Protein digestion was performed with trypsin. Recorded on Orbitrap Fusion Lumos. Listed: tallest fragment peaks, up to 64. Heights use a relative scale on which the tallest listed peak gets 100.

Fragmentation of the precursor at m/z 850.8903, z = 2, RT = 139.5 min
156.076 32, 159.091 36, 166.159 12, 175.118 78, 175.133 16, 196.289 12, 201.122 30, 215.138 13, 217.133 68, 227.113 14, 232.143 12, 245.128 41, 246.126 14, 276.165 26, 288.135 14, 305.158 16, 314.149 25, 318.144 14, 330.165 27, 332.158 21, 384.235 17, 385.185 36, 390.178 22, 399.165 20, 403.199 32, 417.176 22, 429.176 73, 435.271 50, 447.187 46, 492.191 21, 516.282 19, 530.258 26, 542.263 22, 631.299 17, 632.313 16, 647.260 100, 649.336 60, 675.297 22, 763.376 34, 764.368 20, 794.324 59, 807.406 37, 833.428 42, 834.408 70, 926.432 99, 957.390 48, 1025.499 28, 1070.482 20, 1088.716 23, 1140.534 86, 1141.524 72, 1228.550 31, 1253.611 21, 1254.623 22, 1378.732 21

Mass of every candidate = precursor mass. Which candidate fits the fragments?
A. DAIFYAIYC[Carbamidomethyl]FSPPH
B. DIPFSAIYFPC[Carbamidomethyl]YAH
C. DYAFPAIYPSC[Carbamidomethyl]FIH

Choice B (DIPFSAIYFPC[Carbamidomethyl]YAH). How many b and y ions match? 1 for A, 10 for B and 1 for C.

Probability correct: 0.99
Marked peaks: 647.260 is y5, 1141.524 is y9, 794.324 is y6, 957.390 is y7, 403.199 is int(PFSA), 156.076 is y1, 1228.550 is y10, 201.122 is a2, 314.149 is int(PFS-H2O), 542.263 is b5-H2O, 390.178 is y3, 332.158 is int(PFS), 492.191 is int(PC[Carbamidomethyl]YA), 1070.482 is y8, 516.282 is int(PFSAI), 631.299 is b6, 227.113 is y2